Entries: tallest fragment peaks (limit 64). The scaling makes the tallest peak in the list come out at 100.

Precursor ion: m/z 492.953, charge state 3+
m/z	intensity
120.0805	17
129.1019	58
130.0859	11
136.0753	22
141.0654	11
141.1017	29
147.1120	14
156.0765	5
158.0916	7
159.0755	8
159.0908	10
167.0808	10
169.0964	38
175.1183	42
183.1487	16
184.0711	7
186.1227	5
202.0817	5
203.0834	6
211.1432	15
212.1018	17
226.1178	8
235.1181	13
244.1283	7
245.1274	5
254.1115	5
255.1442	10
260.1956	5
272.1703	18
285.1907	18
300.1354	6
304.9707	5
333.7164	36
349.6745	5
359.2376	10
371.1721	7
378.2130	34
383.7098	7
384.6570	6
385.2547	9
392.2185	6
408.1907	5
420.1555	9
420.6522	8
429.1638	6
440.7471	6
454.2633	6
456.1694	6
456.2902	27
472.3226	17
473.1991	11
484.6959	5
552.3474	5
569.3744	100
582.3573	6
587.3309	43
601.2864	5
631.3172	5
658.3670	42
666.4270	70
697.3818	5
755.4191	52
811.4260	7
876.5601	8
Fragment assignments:
175.1183	y1
359.2376	y3
472.3226	y4
569.3744	y5
285.1907	y5++
666.4270	y6
333.7164	y6++
876.5601	y8
473.1991	b4
601.2864	b5
349.6745	b6++
811.4260	b7
158.0916	y1-NH3
552.3474	y5-NH3
456.1694	b4-NH3
202.0817	a2
454.2633	internal DKPL
Peptide: NDKDKPLPPLLAR [0.99]
Formula: C66H113N19O19; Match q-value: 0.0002; Organism: Mus musculus

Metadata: The sample was taken from Mus musculus. Experimental condition: material: male germ cells; fraction: fraction 4. Digestion was done with trypsin. MS2 spectra: HCD, acquired on Q Exactive HF.